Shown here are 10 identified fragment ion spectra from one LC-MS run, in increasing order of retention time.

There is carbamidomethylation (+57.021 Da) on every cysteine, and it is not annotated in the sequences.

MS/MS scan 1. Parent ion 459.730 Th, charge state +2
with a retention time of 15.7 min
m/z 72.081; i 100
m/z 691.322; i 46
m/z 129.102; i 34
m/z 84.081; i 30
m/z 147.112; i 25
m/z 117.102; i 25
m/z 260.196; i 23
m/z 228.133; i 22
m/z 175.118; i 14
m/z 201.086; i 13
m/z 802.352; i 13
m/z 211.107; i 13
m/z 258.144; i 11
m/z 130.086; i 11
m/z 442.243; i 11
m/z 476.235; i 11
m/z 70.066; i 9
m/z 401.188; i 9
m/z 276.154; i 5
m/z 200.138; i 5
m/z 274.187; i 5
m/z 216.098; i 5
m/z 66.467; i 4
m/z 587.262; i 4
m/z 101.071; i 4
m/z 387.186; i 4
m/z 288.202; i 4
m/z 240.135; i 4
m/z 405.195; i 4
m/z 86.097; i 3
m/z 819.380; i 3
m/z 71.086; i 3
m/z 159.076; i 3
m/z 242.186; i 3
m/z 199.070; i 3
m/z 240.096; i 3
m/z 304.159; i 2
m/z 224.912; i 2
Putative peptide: VQSQAEEK (very strong, 99%)
Theoretical neutral mass: 917.4454 Da | Cleavages seen: 6 of 7 | Observed mass: 917.445 Da | Residues the ladder does not order: S3-Q4
Interpreted peaks: 72.081 -> Imm-V, 84.081 -> Imm-K-NH3, 101.071 -> Imm-Q, 129.102 -> y1-H2O, 130.086 -> y1-NH3, 147.112 -> y1, 200.138 -> a2, 201.086 -> internal AE, 211.107 -> b2-NH3, 216.098 -> internal QS, 228.133 -> b2, 258.144 -> y2-H2O, 276.154 -> y2, 387.186 -> y3-H2O, 401.188 -> y7-H2O^2+, 405.195 -> y3, 476.235 -> y4, 587.262 -> y5-NH3, 691.322 -> y6, 802.352 -> y7-NH3, 819.380 -> y7

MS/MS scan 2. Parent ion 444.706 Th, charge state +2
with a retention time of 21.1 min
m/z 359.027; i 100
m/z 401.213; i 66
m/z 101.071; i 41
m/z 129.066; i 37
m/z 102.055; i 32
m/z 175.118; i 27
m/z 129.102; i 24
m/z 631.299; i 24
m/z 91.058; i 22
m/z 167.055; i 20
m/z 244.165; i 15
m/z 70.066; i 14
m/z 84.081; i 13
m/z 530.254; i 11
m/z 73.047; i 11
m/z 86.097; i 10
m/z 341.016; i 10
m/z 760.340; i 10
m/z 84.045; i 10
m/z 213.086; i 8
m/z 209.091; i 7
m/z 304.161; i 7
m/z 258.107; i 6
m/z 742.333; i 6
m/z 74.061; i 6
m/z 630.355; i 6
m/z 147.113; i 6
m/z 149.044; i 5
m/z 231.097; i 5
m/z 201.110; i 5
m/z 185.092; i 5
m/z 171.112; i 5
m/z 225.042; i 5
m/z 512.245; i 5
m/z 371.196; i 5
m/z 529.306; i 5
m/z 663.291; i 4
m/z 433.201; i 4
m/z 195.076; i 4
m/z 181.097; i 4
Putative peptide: GAETEPER (very strong, 99%)
Theoretical neutral mass: 887.3985 Da | Cleavages seen: 6 of 7 | Organism: Macaca mulatta | Observed mass: 887.397 Da | Residues the ladder does not order: G1-A2
Interpreted peaks: 70.066 -> Imm-P, 74.061 -> Imm-T, 84.045 -> Imm-E-H2O, 101.071 -> a2, 102.055 -> Imm-E, 129.066 -> b2, 175.118 -> y1, 213.086 -> internal ET-H2O, 231.097 -> internal ET, 258.107 -> b3, 304.161 -> y2, 401.213 -> y3, 512.245 -> y4-H2O, 530.254 -> y4, 631.299 -> y5, 742.333 -> y6-H2O, 760.340 -> y6

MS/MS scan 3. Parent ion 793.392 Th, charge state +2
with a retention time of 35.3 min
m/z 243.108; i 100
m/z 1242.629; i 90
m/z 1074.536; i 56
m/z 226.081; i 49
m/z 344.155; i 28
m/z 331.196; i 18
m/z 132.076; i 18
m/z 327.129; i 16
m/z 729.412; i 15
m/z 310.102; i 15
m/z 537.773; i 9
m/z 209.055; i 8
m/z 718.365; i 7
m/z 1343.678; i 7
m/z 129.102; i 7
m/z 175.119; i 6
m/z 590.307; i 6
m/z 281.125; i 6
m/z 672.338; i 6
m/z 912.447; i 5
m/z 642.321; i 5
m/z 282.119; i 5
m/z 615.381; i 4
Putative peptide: NQTPAPSTAQTSAPSK (strong, 90%)
Theoretical neutral mass: 1584.7744 Da | Cleavages seen: 6 of 15 | Observed mass: 1584.769 Da | Residues the ladder does not order: N1-Q2, P4-A5, P6-A9, T11-A13, P14-K16
Interpreted peaks: 129.102 -> y1-H2O, 226.081 -> b2-NH3, 243.108 -> b2, 327.129 -> b3-NH3, 331.196 -> y3, 344.155 -> b3, 537.773 -> y11^2+, 590.307 -> y6, 672.338 -> y14^2+, 718.365 -> y7, 1074.536 -> y11, 1242.629 -> y13, 1343.678 -> y14

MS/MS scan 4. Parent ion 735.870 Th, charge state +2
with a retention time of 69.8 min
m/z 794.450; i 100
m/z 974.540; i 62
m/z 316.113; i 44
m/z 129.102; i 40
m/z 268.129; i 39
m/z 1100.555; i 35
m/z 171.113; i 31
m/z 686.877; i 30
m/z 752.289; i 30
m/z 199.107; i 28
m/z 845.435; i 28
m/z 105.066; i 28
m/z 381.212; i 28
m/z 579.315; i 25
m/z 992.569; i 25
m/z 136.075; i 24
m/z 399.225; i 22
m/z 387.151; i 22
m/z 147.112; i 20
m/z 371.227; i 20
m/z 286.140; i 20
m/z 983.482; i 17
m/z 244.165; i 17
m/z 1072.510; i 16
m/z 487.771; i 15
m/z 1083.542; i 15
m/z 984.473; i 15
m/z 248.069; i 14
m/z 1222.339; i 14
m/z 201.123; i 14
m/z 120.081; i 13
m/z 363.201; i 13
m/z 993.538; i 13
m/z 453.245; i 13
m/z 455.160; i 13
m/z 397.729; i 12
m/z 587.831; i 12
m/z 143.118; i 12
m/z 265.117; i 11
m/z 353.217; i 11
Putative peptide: TPSLPT(+79.97)PPAREPK (very strong, 99%)
Theoretical neutral mass: 1469.7279 Da | Cleavages seen: 6 of 12 | Organism: Macaca mulatta | Observed mass: 1469.725 Da | Residues the ladder does not order: T1-P2, P5-T6, P7-E11
Interpreted peaks: 129.102 -> y1-H2O, 147.112 -> y1, 171.113 -> a2, 199.107 -> b2, 201.123 -> internal SL, 244.165 -> y2, 268.129 -> b3-H2O, 286.140 -> b3, 371.227 -> a4, 381.212 -> b4-H2O, 397.729 -> y7^2+, 399.225 -> b4, 487.771 -> y9-H3PO4^2+, 579.315 -> b6-H3PO4, 587.831 -> y11-H3PO4^2+, 686.877 -> precursor-H3PO4^2+, 794.450 -> y7, 974.540 -> y9-H3PO4, 1072.510 -> y9

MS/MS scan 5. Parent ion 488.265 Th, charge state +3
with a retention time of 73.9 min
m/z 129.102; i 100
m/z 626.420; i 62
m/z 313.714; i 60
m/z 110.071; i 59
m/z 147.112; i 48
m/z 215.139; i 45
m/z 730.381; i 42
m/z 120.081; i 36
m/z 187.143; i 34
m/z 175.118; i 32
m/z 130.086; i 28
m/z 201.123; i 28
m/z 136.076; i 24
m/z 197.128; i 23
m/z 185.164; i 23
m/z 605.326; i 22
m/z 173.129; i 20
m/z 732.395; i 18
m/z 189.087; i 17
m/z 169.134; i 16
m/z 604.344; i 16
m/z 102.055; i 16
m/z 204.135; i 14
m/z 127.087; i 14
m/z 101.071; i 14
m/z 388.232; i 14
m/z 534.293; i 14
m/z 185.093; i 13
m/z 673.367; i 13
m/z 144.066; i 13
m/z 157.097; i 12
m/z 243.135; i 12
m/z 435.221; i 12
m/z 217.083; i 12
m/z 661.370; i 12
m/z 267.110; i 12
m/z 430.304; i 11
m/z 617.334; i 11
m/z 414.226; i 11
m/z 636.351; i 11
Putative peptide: HKEAIGPGGEVVNR (strong, 90%)
Theoretical neutral mass: 1461.7688 Da | Cleavages seen: 5 of 13 | Organism: Macaca mulatta | Observed mass: 1461.773 Da | Residues the ladder does not order: H1-G6, G9-V11, V12-N13
Interpreted peaks: 102.055 -> Imm-E, 110.071 -> Imm-H, 175.118 -> y1, 388.232 -> y3, 414.226 -> y8^2+, 636.351 -> b6, 673.367 -> y6, 730.381 -> y7

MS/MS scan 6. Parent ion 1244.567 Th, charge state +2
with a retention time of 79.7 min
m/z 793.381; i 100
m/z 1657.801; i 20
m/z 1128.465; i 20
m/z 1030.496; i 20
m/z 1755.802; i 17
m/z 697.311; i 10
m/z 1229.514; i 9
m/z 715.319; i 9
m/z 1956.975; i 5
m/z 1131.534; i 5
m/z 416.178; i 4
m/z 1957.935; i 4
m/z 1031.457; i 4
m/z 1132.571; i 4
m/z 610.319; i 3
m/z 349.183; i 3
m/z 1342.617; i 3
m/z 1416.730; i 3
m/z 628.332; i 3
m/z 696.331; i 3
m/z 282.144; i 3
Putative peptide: SGTSTPTTPGSTAITPGT(+79.97)PPSYSSR (strong, 90%)
Theoretical neutral mass: 2487.1166 Da | Cleavages seen: 7 of 24 | Observed mass: 2487.119 Da | Residues the ladder does not order: S1-T8, P9-A13, P16-T18, P20-Y22, S23-R25
Interpreted peaks: 282.144 -> internal PPS, 349.183 -> y3, 416.178 -> b5-H2O, 696.331 -> y6, 715.319 -> b8-H2O, 793.381 -> y7, 1030.496 -> y10-H3PO4, 1128.465 -> y10, 1131.534 -> y11-H3PO4, 1229.514 -> y11, 1342.617 -> y12, 1416.730 -> y14-H3PO4, 1657.801 -> y17-H3PO4, 1755.802 -> y17, 1956.975 -> y20-H3PO4

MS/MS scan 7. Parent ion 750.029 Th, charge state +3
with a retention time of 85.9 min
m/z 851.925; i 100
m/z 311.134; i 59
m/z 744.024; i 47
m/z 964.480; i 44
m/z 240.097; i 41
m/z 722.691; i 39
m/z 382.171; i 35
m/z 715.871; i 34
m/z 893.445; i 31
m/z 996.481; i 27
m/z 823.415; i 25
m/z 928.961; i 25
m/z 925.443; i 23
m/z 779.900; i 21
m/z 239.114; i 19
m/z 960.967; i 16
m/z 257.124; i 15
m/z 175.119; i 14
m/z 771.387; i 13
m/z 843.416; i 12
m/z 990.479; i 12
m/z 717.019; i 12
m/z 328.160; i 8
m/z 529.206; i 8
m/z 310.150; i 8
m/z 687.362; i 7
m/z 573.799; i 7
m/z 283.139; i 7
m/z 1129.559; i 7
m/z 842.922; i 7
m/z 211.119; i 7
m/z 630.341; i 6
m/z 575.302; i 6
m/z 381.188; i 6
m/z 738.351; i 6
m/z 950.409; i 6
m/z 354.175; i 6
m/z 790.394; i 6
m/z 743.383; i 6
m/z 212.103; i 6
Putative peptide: QQAAM(+15.99)GSQGNLSAEVEQATRR (very strong, 99%)
Theoretical neutral mass: 2247.0662 Da | Cleavages seen: 11 of 20 | Observed mass: 2247.065 Da | Residues the ladder does not order: S12-R20
Interpreted peaks: 175.119 -> y1, 239.114 -> b2-H2O, 240.097 -> b2-NH3, 257.124 -> b2, 310.150 -> b3-H2O, 311.134 -> b3-NH3, 328.160 -> b3, 381.188 -> b4-H2O, 382.171 -> b4-NH3, 529.206 -> b5-NH3, 573.799 -> y10^2+, 630.341 -> y11^2+, 687.362 -> y12^2+, 715.871 -> y13^2+, 743.383 -> y6-NH3, 744.024 -> precursor-H2O^3+, 771.387 -> y14-NH3^2+, 779.900 -> y14^2+, 823.415 -> y15^2+, 842.922 -> y16-H2O^2+, 843.416 -> y16-NH3^2+, 851.925 -> y16^2+, 893.445 -> y17-CH4SO^2+, 925.443 -> y17^2+, 928.961 -> y18-CH4SO^2+, 960.967 -> y18^2+, 964.480 -> y19-CH4SO^2+, 996.481 -> y19^2+, 1129.559 -> y10-NH3

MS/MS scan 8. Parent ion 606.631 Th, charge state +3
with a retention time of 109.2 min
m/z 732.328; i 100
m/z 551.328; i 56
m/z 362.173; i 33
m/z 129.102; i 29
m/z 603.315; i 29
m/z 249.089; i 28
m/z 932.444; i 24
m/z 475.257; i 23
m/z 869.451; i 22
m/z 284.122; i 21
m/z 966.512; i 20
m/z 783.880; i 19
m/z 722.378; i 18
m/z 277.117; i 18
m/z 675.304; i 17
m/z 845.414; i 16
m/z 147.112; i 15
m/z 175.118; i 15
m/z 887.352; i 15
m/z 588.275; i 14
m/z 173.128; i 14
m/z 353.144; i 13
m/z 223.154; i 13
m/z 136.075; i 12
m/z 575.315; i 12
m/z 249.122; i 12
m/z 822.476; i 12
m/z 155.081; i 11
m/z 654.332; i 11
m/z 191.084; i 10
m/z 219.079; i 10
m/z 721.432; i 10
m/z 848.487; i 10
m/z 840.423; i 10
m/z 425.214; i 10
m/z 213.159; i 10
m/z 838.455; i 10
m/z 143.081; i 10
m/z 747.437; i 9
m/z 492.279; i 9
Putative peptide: TM(+15.99)LLQPGESLGSYSYR (very strong, 99%)
Theoretical neutral mass: 1816.8666 Da | Cleavages seen: 11 of 15 | Observed mass: 1816.871 Da | Residues the ladder does not order: T1-M2, P6-E8, S14-Y15
Interpreted peaks: 136.075 -> Imm-Y, 155.081 -> internal PG, 175.118 -> y1, 249.089 -> b2, 284.122 -> internal PGE, 362.173 -> b3, 425.214 -> y3, 475.257 -> b4, 588.275 -> y4, 603.315 -> b5, 675.304 -> y5, 732.328 -> y6, 845.414 -> y7, 932.444 -> y8

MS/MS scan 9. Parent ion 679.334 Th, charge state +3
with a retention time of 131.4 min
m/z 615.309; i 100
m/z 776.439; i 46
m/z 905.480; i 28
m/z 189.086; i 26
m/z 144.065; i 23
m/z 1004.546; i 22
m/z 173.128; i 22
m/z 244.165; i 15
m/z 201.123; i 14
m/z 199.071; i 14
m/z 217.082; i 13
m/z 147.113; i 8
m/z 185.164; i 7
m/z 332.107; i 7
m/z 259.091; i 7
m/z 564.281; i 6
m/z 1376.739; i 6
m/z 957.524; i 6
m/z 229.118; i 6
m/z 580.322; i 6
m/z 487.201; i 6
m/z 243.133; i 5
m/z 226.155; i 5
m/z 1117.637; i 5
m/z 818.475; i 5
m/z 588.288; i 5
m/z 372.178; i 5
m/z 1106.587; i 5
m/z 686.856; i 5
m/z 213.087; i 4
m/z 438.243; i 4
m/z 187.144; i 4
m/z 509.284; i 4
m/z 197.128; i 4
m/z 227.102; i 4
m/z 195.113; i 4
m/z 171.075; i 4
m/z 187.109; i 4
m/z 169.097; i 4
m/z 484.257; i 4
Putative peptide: DTSEDIEELVEPVAAHGPK (very strong, 99%)
Theoretical neutral mass: 2034.9746 Da | Cleavages seen: 10 of 18 | Observed mass: 2034.980 Da | Residues the ladder does not order: D1-T2, S3-E8, P12-V13, H16-G17
Interpreted peaks: 147.113 -> y1, 189.086 -> a2, 197.128 -> internal PV, 199.071 -> b2-H2O, 201.123 -> internal DI-CO, 217.082 -> b2, 226.155 -> y2-H2O, 227.102 -> internal EP, 229.118 -> internal DI, 243.133 -> internal IE, 244.165 -> y2, 259.091 -> internal EE, 332.107 -> internal SED, 372.178 -> internal IEE, 438.243 -> y4, 487.201 -> internal EDIE, 509.284 -> y5, 580.322 -> y6, 776.439 -> y8, 905.480 -> y9, 1004.546 -> y10, 1117.637 -> y11

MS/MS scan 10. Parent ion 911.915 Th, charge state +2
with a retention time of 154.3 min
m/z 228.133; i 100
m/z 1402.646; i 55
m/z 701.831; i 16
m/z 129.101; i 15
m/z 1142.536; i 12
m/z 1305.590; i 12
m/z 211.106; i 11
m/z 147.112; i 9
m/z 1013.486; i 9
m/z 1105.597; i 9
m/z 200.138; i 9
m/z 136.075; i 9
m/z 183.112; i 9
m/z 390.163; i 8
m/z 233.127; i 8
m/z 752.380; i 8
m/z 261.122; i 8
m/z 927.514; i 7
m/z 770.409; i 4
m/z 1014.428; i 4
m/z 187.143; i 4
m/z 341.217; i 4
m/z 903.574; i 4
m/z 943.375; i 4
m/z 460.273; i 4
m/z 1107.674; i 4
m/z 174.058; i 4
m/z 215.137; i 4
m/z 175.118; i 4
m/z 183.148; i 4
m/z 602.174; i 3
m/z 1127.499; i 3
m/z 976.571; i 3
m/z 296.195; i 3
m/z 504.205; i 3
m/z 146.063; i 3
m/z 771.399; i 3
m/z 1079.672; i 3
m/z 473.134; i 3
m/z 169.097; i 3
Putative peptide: LNIPY(+79.97)ENFYEALEK (very strong, 99%)
Theoretical neutral mass: 1821.8226 Da | Cleavages seen: 7 of 13 | Observed mass: 1821.815 Da | Residues the ladder does not order: L1-N2, P4-Y5, N7-F8, Y9-E10, A11-E13
Interpreted peaks: 129.101 -> y1-H2O, 136.075 -> Imm-Y, 147.112 -> y1, 200.138 -> a2, 211.106 -> b2-NH3, 228.133 -> b2, 341.217 -> b3, 460.273 -> y4, 752.380 -> y6, 1013.486 -> y8, 1142.536 -> y9

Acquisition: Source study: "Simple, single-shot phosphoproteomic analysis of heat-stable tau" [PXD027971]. Species listed for the study: Macaca mulatta and Rattus norvegicus. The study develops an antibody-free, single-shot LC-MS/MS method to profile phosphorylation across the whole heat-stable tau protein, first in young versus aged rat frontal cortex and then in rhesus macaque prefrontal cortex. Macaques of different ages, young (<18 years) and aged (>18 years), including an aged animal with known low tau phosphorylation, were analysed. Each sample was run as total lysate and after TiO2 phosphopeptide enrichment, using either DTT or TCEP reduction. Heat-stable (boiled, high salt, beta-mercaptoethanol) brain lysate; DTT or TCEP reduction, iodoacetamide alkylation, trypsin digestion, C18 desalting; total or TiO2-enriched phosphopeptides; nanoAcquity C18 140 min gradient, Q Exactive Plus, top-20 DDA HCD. The sample: material: dorsolateral prefrontal cortex; time: 15.5 years of age; age group: young; extract: heat-stable fraction, total lysate (unenriched). Digest: trypsin.